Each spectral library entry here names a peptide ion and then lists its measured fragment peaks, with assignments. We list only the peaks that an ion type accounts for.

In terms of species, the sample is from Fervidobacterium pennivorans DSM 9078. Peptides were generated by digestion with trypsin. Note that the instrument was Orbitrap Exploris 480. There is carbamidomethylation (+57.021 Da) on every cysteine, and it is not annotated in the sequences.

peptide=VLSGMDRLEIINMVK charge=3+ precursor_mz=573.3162
129.102/217 (y1-H2O), 130.086/168 (y1-NH3), 147.112/342 (y1), 185.164/999 (a2), 201.123/42 (int(LS)), 213.159/293 (b2),
228.134/73 (int(IN)), 246.090/50 (int(NM)), 246.181/183 (y2), 377.221/67 (y3), 491.264/77 (y4), 558.332/44 (y9++),
604.348/42 (y5), 709.877/89 (y12++), 753.393/614 (y13++), 809.935/166 (y14++)
Est. probability: 0.99